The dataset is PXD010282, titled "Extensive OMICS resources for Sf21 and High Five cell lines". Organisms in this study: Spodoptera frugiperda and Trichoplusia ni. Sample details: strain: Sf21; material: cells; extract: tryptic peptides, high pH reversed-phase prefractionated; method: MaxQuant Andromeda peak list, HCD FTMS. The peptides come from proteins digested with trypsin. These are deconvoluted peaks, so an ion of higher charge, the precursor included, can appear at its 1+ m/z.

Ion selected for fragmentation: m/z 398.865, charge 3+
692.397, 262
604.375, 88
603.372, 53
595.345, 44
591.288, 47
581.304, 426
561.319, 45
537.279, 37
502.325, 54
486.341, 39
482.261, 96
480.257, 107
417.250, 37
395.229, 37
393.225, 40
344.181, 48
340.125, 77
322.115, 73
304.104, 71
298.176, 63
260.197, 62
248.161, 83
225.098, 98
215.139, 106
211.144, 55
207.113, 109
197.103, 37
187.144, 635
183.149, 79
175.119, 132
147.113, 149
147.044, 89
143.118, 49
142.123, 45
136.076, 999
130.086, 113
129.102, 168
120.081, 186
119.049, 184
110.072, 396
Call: YDSHPLSFTK
ID confidence: 0.99
Runners-up: nothing close
Chemical formula: C55H79N13O17 | Intensity explained: 55% | Bond coverage: 6 of 9
Peak labels: [(147.113, "y1"), (248.161, "y2"), (395.229, "y3"), (482.261, "y4"), (595.345, "y5"), (298.176, "y5 2+"), (692.397, "y6"), (129.102, "y1-H2O"), (130.086, "y1-NH3"), (183.149, "PL-CO internal"), (197.103, "SH-CO internal"), (211.144, "PL internal"), (225.098, "SH internal"), (322.115, "DSH-H2O internal"), (340.125, "DSH internal"), (110.072, "imm H"), (120.081, "imm F"), (136.076, "imm Y")]